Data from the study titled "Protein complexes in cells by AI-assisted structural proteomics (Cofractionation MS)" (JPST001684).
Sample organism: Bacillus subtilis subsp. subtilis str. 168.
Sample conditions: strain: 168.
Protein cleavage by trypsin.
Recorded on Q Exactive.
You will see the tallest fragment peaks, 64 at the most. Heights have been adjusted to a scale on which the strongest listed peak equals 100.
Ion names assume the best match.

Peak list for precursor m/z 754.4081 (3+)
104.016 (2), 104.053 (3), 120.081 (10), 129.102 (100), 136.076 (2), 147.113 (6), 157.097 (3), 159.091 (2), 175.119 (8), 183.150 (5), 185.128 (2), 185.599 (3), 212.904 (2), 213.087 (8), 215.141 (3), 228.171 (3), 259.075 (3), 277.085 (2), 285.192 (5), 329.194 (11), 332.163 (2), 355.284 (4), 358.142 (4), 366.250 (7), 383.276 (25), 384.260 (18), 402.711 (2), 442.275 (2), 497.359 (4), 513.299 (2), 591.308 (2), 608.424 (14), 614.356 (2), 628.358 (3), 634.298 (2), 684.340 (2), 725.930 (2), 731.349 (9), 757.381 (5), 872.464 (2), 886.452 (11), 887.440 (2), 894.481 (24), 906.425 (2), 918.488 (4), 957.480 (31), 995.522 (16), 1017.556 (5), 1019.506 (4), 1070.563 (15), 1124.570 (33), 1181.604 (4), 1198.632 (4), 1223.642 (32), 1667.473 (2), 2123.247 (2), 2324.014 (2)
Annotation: 175.12 y1 +R, 329.19 y3 +GP, 442.28 y4 +I, 628.36 y5 +W, 886.45 y7 +EE, 957.48 y8 +A, 1070.56 y9 +L, 1198.63 y10 +Q, 383.28 b3 +RLL, 608.42 b5 +PK, 995.52 b17^2, 1181.60 y10-NH3, 591.31 y10-NH3^2, 366.25 b3-NH3, 355.28 a3, 159.09 imm. W
Candidates, best first:
- RLLPKPDQDQLAEEWIGPR - 0.99
Modified residues: none; Chemical formula: C101H161N29O30; Intensity explained: 33%; Bonds covered: 11 of 18; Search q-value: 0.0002; Species: Bacillus subtilis; Precursor neutral mass: 2260.202 Da; Residues the ladder does not order: R1-L3, P4-K5, P6-D9